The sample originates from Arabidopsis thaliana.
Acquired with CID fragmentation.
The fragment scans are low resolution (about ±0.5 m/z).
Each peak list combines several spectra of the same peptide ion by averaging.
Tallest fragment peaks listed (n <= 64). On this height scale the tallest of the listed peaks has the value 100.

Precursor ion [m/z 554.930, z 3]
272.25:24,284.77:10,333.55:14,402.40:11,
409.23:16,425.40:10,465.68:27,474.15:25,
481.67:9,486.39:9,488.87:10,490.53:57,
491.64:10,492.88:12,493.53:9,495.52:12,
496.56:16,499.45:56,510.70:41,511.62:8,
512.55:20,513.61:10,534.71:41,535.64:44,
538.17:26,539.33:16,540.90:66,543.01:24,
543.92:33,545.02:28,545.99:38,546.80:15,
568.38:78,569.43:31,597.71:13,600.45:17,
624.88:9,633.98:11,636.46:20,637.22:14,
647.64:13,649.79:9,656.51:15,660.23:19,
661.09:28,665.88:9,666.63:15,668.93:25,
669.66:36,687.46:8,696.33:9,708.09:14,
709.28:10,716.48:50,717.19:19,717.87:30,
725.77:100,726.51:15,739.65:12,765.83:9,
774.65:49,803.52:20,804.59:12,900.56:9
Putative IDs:
#1 (me2)-SLNRS(ph)PPSYGSHPR (likely)
#2 (me2)-SLNRSPPS(ph)YGSHPR (unlikely)
#3 (me2)-S(ph)LNRSPPSYGSHPR (unlikely)
Positional isomers that this scan does not fully resolve.
Matched peaks (first sequence): [(272.25, "y2"), (284.77, "b5-98^2+"), (402.40, "y7^2+"), (409.23, "y3"), (425.40, "b8-98^2+"), (496.56, "y4"), (499.45, "b4 or y9^2+"), (535.64, "b10-98^2+"), (568.38, "b5-98"), (569.43, "b5-98 M+1"), (647.64, "b12-98^2+"), (661.09, "y11^2+"), (696.33, "b12^2+ or b13-98^2+"), (716.48, "y6"), (717.87, "y12^2+"), (725.77, "y13-98^2+"), (774.65, "y13^2+"), (803.52, "y7"), (804.59, "y7 M+1"), (900.56, "y8")]